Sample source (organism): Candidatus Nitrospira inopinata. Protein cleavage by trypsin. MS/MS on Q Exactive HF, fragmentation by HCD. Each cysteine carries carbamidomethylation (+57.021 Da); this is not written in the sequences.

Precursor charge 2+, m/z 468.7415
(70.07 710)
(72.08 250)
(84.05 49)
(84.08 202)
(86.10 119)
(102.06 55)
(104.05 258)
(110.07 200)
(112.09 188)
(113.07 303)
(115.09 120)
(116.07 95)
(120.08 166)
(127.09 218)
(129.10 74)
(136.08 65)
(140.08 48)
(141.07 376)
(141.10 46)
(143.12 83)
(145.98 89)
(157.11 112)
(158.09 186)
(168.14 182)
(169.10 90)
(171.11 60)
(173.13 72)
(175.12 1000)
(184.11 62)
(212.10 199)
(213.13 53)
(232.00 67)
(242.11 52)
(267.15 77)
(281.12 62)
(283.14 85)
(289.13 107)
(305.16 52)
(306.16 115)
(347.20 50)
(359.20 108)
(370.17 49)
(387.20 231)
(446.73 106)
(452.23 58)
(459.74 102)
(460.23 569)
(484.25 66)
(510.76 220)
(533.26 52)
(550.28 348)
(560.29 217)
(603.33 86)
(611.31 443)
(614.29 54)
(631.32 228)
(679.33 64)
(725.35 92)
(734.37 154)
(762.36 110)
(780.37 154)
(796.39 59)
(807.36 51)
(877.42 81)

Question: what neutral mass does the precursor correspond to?
The neutral mass is 935.468 Da, from (m/z − 1.00728) × 2.

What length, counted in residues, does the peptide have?
Its length is 7 residues.

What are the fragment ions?
y(1) 175.12, y(2) 306.16, y(4) 550.28, y(5) 679.33, y(6) 780.37, b(3) 387.20, b(4) 484.25, b(5) 631.32, b(6) 762.36, y(1)-H2O 157.11, y(1)-NH3 158.09, y(2)-NH3 289.13, y(4)-NH3 533.26, b(3)-NH3 370.17, b(5)-NH3 614.29, a(3) 359.20, a(5) 603.33, a(6) 734.37, precursor-H2O²⁺ 459.74, precursor-NH3²⁺ 460.23, imm. P 70.07, imm. E-H2O 84.05, imm. E 102.06, imm. M 104.05, imm. R-NH3 112.09, imm. F 120.08

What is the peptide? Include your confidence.
RTEPFMR
How sure: high, 99%

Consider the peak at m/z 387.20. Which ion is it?
The peak at m/z 387.20 belongs to b(3), i.e. the first 3 residues (RTE), charge 1+.

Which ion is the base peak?
Identity of m/z 175.12: y(1) - the last residue (R), charge 1+.

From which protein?
Glutamate synthase [NADPH] large chain (gltB, A0A0S4KWY8), residues 144 to 150.

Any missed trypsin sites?
missed=1; after R1.